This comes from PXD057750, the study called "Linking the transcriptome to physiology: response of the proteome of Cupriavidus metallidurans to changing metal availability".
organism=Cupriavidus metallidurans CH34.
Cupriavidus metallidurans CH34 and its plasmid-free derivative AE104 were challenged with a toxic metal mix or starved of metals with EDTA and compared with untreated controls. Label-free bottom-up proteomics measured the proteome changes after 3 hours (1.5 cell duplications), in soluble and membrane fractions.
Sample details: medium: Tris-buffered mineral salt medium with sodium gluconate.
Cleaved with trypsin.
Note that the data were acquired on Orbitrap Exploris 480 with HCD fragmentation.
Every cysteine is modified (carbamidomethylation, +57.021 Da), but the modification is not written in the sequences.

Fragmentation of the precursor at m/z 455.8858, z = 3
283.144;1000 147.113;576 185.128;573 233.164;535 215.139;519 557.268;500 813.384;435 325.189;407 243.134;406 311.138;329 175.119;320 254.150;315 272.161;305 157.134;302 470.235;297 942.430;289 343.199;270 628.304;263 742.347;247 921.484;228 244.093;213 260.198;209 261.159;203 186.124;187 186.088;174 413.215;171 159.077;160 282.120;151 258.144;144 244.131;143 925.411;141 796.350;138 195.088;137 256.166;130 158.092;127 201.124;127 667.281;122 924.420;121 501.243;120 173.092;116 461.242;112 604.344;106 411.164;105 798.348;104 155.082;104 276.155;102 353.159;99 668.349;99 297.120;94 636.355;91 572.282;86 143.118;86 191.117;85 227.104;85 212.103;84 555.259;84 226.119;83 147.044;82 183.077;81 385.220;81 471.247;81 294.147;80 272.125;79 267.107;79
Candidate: YFLEANASGHEK (0.99)
Modified residues: none | Chemical formula: C61H88N16O20 | Monoisotopic mass: 1364.6361 Da | Precursor mass error: -0.4 ppm | Intensity explained: 38% | Cleavages seen: 10 of 11 | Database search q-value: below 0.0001 | Protein match: L-threonine aldolase (ltaA, Q1LQ81) | Residues: 26-37 | Species: Cupriavidus metallidurans
Explained peaks:
283.144;1000[a2] 147.113;576[y1] 185.128;573[n/a] 233.164;535[n/a] 215.139;519[n/a] 557.268;500[y5] 813.384;435[y8] 325.189;407[n/a] 243.134;406[n/a] 311.138;329[b2] 175.119;320[n/a] 254.150;315[n/a] 272.161;305[n/a] 157.134;302[n/a] 470.235;297[y4] 942.430;289[y9] 343.199;270[n/a] 628.304;263[y6] 742.347;247[y7] 921.484;228[n/a] 244.093;213[n/a] 260.198;209[n/a] 261.159;203[n/a] 186.124;187[n/a] 186.088;174[n/a] 413.215;171[y3] 159.077;160[n/a] 282.120;151[internal-SGH] 258.144;144[y2-H2O] 244.131;143[n/a] 925.411;141[n/a] 796.350;138[y8-NH3] 195.088;137[n/a] 256.166;130[n/a] 158.092;127[n/a] 201.124;127[n/a] 667.281;122[n/a] 924.420;121[y9-H2O] 501.243;120[n/a] 173.092;116[n/a] 461.242;112[internal-FLEA] 604.344;106[n/a] 411.164;105[internal-SGHE] 798.348;104[n/a] 155.082;104[n/a] 276.155;102[y2] 353.159;99[internal-ASGH] 668.349;99[n/a] 297.120;94[n/a] 636.355;91[n/a] 572.282;86[n/a] 143.118;86[n/a] 191.117;85[n/a] 227.104;85[n/a] 212.103;84[n/a] 555.259;84[n/a] 226.119;83[n/a] 147.044;82[n/a] 183.077;81[n/a] 385.220;81[n/a] 471.247;81[n/a] 294.147;80[n/a] 272.125;79[n/a] 267.107;79[n/a]